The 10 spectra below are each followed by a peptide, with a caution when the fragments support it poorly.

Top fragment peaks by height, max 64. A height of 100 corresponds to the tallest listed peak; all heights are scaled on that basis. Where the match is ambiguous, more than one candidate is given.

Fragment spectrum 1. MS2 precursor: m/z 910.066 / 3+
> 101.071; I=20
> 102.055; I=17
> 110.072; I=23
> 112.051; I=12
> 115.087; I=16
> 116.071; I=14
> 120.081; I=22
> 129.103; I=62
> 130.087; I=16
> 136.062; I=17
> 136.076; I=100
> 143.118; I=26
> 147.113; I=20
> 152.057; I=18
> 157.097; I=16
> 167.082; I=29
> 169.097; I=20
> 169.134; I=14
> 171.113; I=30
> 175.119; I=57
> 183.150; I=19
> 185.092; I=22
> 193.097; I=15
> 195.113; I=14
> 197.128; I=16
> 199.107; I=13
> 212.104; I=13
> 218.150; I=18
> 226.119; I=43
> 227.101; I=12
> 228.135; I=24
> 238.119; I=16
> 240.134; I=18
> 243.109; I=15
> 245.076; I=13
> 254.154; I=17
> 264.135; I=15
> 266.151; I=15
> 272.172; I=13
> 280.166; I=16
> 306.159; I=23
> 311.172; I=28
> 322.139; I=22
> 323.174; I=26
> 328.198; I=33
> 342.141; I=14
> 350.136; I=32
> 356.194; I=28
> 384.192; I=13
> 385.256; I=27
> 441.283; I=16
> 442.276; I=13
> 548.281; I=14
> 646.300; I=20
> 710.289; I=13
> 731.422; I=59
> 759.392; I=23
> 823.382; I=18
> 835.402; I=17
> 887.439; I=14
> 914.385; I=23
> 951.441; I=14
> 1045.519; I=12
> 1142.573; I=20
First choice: GILSAS(ph)PPATTSDEDPSAQLQM(ox)EMR
Estimated confidence: 0.60
Alternative assignments: GILS(ph)ASPPATTSDEDPSAQLQM(ox)EMR - 0.15; GILSASPPATTSDEDPS(ph)AQLQM(ox)EMR - 0.10
The fragments leave the site open.
Interpreted peaks (best match):
ion	m/z
y1	175.119
y2	306.159
y5	710.289
y6	823.382
y7	951.441
b2	171.113
y5-64	646.300
y7-64	887.439
a2	143.118
imm(Q)	101.071
imm(E)	102.055

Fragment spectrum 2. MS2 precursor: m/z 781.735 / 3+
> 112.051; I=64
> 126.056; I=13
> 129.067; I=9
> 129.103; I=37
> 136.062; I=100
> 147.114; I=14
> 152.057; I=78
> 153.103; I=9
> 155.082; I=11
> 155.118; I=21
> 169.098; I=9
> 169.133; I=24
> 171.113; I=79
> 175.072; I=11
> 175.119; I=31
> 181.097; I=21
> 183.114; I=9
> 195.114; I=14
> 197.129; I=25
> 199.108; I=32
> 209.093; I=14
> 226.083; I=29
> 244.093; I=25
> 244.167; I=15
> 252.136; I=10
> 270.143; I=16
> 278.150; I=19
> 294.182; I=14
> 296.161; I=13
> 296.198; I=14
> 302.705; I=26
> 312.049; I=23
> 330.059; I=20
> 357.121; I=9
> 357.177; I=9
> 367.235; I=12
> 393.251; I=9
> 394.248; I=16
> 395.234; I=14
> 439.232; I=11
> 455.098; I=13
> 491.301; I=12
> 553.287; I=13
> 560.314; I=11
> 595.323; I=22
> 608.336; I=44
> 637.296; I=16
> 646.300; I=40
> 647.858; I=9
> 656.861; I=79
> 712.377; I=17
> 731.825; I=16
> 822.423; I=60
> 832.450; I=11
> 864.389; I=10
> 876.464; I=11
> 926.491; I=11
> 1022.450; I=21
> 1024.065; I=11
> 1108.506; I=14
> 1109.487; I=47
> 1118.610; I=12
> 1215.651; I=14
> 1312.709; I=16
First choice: TPPVVAST(ph)PTPPPAKPTAPSHGR
Estimated confidence: 0.45
Alternative assignments: TPPVVAS(ph)TPTPPPAKPTAPSHGR - 0.30; TPPVVASTPT(ph)PPPAKPTAPSHGR - 0.25
The fragments leave the site open.
Interpreted peaks (best match):
ion	m/z
y1	175.119
y5	553.287
y8	822.423
y11	1118.610
y12	1215.651
y12^2+	608.336
y13	1312.709
y13^2+	656.861
b2	199.108
b3	296.161
b4	395.234
y13-18^2+	647.858
y18-98^2+	876.464
y21-98^2+	1024.065
b2-18	181.097
b3-18	278.150
b9-98	832.450
a2	171.113
a4	367.235
PTA-18 internal	252.136
PTA internal	270.143
PPV internal	294.182
PVV internal	296.198
TAPS internal	357.177
PPVV internal	393.251
PPAK internal	394.248
PPPAK internal	491.301

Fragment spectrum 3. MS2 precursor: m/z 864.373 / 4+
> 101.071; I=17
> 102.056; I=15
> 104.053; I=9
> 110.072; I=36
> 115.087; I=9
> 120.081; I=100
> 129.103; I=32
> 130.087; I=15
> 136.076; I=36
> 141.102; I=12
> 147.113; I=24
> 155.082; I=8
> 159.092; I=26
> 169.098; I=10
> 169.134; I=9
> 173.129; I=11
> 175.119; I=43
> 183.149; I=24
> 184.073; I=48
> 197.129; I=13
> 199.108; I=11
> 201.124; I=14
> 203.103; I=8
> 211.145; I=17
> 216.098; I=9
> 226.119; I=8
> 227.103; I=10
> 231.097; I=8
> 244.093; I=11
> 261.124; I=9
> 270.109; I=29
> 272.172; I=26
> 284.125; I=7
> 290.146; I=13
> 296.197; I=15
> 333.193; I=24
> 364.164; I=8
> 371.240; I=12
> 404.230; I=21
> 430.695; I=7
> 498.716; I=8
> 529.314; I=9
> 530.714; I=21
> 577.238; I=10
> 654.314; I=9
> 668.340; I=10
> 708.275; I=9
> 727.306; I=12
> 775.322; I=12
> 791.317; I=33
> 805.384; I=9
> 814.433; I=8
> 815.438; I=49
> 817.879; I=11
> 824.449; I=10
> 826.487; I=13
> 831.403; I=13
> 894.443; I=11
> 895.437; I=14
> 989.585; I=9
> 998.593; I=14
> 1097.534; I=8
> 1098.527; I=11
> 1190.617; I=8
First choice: DRTGM(ox)MT(ph)PGDFASLQESHEGLSTEDYVAWK
Estimated confidence: 0.75
Alternative assignments: DRTGMM(ox)T(ph)PGDFASLQESHEGLSTEDYVAWK - 0.10
The fragments leave the site open.
Interpreted peaks (best match):
ion	m/z
y1	147.113
y2	333.193
y3	404.230
y9	1098.527
b5	577.238
b6	708.275
y1-18	129.103
y1-17	130.087
b7-98	791.317
b10-98^2+	530.714
PGD internal	270.109
imm(Q)	101.071
imm(E)	102.056
imm(M)	104.053
imm(H)	110.072
imm(F)	120.081
imm(Y)	136.076
imm(W)	159.092

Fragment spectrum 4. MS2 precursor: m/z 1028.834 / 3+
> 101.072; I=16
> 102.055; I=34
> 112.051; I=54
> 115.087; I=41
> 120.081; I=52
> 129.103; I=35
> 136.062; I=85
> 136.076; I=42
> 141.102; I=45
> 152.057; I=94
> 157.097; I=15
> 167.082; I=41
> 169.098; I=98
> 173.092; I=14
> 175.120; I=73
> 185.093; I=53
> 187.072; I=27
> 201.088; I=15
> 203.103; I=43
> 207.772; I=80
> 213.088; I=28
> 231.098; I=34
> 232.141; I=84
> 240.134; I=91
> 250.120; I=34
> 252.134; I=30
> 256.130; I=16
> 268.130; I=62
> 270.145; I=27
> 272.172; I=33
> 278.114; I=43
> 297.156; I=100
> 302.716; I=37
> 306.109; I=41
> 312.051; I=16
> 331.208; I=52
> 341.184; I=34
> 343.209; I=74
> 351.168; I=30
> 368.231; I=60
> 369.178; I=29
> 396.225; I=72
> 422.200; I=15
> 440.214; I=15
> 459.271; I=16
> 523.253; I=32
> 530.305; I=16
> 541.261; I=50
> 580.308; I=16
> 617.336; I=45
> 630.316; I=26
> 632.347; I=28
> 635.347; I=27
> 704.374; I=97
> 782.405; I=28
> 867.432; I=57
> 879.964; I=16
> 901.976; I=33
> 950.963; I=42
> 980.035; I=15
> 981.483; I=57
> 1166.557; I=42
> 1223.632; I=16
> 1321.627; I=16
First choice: TEPSTTATPAAGVPAAPATAPAVKDEATS(ph)PAR
Estimated confidence: 0.50
Alternative assignments: TEPSTTATPAAGVPAAPATAPAVKDEAT(ph)SPAR - 0.10
The fragments leave the site open.
Interpreted peaks (best match):
ion	m/z
y1	175.120
y3	343.209
y12	1321.627
y19^2+	950.963
b2	231.098
y12-98	1223.632
y16-98^2+	782.405
y19-98^2+	901.976
b2-18	213.088
a2	203.103
imm(E)	102.055

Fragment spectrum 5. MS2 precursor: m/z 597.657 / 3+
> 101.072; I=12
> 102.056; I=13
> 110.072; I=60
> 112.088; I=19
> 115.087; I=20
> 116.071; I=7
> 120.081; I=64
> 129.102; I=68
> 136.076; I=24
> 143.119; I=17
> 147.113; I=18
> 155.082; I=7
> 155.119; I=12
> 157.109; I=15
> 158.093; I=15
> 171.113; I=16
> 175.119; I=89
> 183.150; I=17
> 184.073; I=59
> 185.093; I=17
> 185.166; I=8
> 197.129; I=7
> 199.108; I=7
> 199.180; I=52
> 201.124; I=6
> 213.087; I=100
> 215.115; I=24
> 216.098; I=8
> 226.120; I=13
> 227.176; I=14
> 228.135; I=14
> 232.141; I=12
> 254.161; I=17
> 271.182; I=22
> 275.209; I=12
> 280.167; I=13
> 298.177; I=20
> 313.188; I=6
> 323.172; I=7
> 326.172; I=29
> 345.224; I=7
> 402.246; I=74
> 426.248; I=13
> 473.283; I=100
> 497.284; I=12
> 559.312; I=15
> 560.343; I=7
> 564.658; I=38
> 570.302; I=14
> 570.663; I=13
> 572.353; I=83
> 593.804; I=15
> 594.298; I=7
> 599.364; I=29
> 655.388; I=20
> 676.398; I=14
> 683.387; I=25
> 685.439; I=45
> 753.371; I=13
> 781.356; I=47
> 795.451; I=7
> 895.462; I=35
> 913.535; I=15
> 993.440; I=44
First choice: SRS(ph)LSGLPDILVAGIGR
Estimated confidence: 0.40
Alternative assignments: S(ph)RSLSGLPDILVAGIGR - 0.30; SRSLS(ph)GLPDILVAGIGR - 0.25
The fragments leave the site open.
Interpreted peaks (best match):
ion	m/z
y1	175.119
y2	232.141
y3	345.224
y4	402.246
y5	473.283
y6	572.353
y7	685.439
y9	913.535
b7	781.356
b9	993.440
y1-18	157.109
y1-17	158.093
y2-17	215.115
y10-17^2+	497.284
b4-98	426.248
b6-98	570.302
b7-98	683.387
b9-98	895.462
a7	753.371
VAG internal	228.135
LPD internal	326.172
imm(R-17)	112.088

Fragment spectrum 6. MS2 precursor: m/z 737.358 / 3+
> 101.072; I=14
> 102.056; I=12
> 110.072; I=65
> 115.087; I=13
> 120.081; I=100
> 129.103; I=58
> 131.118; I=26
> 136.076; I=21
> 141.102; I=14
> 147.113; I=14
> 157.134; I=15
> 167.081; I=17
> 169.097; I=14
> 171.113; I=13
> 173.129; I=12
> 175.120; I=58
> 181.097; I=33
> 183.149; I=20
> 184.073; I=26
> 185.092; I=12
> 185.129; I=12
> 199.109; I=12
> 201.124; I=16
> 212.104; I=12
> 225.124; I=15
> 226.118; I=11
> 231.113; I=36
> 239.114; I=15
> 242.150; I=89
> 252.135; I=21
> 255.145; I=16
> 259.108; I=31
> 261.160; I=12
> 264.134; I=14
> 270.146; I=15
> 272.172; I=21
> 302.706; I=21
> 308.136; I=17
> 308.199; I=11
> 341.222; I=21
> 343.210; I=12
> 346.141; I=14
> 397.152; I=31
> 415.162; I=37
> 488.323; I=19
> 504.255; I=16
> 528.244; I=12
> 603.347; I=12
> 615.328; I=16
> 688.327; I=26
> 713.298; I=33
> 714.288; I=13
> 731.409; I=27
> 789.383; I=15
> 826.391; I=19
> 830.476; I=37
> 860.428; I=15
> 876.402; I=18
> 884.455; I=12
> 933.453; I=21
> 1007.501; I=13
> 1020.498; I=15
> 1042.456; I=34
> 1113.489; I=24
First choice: TDRPVGYAFVDLSTPSEAER
Estimated confidence: 0.90
Alternative assignments: none
Interpreted peaks:
ion	m/z
y1	175.120
y6	688.327
y8	876.402
b7	789.383
b8	860.428
b9	1007.501
b9^2+	504.255
imm(E)	102.056
imm(F)	120.081
imm(Y)	136.076

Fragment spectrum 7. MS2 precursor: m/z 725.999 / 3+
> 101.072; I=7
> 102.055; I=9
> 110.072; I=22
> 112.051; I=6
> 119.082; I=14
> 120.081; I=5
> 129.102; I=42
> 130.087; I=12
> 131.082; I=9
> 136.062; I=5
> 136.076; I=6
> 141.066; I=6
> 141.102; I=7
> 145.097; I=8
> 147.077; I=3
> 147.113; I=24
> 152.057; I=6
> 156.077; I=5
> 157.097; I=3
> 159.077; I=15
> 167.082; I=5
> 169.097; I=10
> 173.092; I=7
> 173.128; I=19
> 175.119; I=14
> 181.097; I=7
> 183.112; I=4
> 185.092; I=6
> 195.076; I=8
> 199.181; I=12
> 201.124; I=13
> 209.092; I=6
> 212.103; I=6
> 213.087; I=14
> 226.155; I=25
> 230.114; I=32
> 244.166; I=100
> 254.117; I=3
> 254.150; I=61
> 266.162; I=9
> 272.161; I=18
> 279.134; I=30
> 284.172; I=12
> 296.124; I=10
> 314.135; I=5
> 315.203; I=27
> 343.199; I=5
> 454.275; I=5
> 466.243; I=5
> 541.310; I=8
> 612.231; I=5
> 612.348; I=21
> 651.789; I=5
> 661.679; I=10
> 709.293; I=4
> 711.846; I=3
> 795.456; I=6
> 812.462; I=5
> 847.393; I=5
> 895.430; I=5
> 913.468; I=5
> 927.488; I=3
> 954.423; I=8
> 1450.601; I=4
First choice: ASILSADTDGPHSAS(ph)EEIAPK
Estimated confidence: 0.65
Alternative assignments: ASILSADTDGPHS(ph)ASEEIAPK - 0.25
The fragments leave the site open.
Interpreted peaks (best match):
ion	m/z
y1	147.113
y2	244.166
y3	315.203
y12^2+	651.789
b2	159.077
b3	272.161
y1-18	129.102
y1-17	130.087
y2-18	226.155
y9-98	913.468
y17-98^2+	847.393
b2-18	141.066
b3-18	254.150
a2	131.082
AP-28 internal	141.102
AP internal	169.097
SI-28 internal	173.128
SI-18 internal	183.112
SI internal	201.124
imm(E)	102.055
imm(H)	110.072

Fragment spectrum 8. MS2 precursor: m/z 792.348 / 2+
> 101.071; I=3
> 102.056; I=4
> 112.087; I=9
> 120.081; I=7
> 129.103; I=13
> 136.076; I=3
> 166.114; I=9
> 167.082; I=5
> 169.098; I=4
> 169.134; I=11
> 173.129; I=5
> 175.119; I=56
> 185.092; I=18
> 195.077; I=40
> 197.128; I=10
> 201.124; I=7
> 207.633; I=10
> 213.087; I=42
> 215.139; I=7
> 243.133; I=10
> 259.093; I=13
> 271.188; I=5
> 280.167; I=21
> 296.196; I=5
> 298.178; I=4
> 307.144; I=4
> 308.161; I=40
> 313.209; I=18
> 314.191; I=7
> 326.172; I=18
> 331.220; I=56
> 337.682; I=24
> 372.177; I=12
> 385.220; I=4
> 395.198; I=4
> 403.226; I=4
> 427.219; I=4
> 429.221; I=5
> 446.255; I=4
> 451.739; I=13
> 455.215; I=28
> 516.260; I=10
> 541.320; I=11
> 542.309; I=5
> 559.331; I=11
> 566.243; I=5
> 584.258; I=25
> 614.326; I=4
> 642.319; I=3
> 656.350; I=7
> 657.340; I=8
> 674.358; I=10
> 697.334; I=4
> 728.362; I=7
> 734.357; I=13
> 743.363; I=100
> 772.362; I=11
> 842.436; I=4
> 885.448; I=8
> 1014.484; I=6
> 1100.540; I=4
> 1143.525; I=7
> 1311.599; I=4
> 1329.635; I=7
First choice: (ac)-ST(ph)LEELDDLDRR
Estimated confidence: 0.70
Alternative assignments: (ac)-S(ph)TLEELDDLDRR - 0.30
The fragments leave the site open.
Interpreted peaks (best match):
ion	m/z
y1	175.119
y2	331.220
y4	559.331
y5	674.358
y6^2+	395.198
y7^2+	451.739
y8^2+	516.260
y2-18	313.209
y2-17	314.191
y3-17	429.221
y4-18	541.320
y4-17	542.309
y5-18	656.350
y6-17	772.362
y7-17	885.448
y8-17	1014.484
y9-17	1143.525
b2-98	213.087
b3-98	326.172
b4-98	455.215
b5-98	584.258
b6-98	697.334
b11-98	1311.599
a1	102.056
precursor-98^2+	743.363
LE-28 internal	215.139
LE internal	243.133
EE internal	259.093
LEE internal	372.177
LDR internal	385.220
imm(R-17)	112.087

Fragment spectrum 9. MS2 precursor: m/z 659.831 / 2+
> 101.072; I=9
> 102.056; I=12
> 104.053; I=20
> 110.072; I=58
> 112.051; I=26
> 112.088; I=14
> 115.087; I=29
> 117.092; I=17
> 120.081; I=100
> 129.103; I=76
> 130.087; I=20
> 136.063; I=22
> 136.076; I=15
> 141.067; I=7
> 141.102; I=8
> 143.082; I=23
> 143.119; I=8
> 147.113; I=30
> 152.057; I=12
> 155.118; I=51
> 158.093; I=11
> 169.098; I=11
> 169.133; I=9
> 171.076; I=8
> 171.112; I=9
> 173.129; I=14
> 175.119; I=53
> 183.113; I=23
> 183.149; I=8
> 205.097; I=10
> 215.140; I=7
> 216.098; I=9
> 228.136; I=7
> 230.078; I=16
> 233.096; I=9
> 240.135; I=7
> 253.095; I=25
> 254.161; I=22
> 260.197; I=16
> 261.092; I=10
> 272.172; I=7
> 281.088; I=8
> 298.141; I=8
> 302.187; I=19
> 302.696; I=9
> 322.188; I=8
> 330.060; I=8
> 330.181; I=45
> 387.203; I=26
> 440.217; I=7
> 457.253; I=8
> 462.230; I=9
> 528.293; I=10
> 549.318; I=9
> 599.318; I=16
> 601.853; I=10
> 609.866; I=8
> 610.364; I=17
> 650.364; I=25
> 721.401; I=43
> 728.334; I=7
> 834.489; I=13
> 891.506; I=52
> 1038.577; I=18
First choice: S(ph)IFGLATNLFR
Estimated confidence: 0.99
Alternative assignments: none
Interpreted peaks:
ion	m/z
y1	175.119
y2	322.188
y4	549.318
y5	650.364
y6	721.401
y7	834.489
y8	891.506
y9	1038.577
b2	281.088
y1-17	158.093
b2-98	183.113
b3-98	330.181
b4-98	387.203
a2	253.095
imm(R-17)	112.088
imm(F)	120.081

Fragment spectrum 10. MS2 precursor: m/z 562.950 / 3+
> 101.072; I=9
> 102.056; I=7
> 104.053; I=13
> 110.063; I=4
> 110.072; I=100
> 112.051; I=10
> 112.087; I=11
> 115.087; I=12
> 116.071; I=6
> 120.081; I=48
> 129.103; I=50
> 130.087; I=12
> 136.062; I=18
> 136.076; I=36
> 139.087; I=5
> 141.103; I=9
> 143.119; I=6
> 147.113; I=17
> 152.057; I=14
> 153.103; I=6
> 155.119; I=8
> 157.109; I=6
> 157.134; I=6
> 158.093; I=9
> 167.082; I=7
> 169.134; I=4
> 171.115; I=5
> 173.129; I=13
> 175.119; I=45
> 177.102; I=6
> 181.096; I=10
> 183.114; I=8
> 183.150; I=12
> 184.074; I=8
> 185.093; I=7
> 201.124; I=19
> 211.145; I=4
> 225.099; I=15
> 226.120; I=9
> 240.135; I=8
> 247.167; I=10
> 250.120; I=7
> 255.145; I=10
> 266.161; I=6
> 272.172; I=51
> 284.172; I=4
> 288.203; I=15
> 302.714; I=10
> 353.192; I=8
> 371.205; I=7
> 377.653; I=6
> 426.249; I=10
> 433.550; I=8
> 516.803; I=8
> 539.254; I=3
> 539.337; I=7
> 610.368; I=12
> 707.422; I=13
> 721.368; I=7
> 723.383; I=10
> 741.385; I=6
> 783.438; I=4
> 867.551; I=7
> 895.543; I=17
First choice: LSIRPLSQHESS(ph)PR
Estimated confidence: 0.70
Alternative assignments: LSIRPLSQHES(ph)SPR - 0.15
The fragments leave the site open.
Interpreted peaks (best match):
ion	m/z
y1	175.119
y2	272.172
b2	201.124
b8	895.543
b9^2+	516.803
y1-18	157.109
y1-17	158.093
y2-17	255.145
b2-18	183.114
a2	173.129
imm(Q)	101.072
imm(E)	102.056
imm(H)	110.072
imm(R-17)	112.087

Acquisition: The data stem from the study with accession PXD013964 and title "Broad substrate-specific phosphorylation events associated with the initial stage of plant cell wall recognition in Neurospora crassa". Organism: Neurospora crassa. Digest: trypsin. Acquired on Q Exactive.